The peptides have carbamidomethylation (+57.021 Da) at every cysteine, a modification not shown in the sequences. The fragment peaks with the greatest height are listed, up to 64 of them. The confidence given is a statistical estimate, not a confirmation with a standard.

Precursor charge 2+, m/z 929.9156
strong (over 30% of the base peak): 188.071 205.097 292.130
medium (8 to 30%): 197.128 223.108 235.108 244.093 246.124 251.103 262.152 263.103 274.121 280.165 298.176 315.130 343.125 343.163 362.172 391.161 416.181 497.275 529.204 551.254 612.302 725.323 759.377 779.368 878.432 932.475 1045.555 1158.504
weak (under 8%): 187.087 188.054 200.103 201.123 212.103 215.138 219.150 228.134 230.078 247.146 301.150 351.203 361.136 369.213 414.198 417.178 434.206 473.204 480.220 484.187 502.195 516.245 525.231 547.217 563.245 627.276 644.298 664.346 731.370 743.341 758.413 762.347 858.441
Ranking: {"WSDGTPVTAQDFVYSW": "85%", "something else": "15%"}
Molecular formula: C87H115N19O27 | Precursor mass error: -2.3 ppm | Share of listed intensity explained: 48% | Bond coverage: 6 of 15 | Measured neutral mass: 1857.817 Da | Specificity: one end was not made by the enzyme | Order not fixed by the main ion series: W1-S2, D3-T5, P6-V7, T8-D11, F12-Y14
Interpreted peaks:
187.087: y_1-H2O
205.097: y_1
246.124: a_2
274.121: b_2
280.165: int. TPV-H2O
292.130: y_2
298.176: int. TPV
301.150: int. TAQ
315.130: int. AQD
361.136: int. SDGT
362.172: int. DFV
369.213: int. PVTA
391.161: int. QDF
416.181: int. TAQD
497.275: int. PVTAQ
529.204: b_5-H2O
547.217: b_5
612.302: int. PVTAQD
725.323: b_7-H2O
743.341: b_7
1158.504: b_11

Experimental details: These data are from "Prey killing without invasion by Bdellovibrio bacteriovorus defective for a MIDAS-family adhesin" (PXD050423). Recorded for this sample: organism: Escherichia coli prey with Bdellovibrio bacteriovorus predator; strain: B. bacteriovorus HD100 Δbd0875 on E. coli S17-1; material: empty bdelloplasts enriched by Percoll gradient; genotype: predator deletion of bd0875 (MIDAS adhesin). For digestion, trypsin was used. Which instrument and fragmentation? Q Exactive and HCD.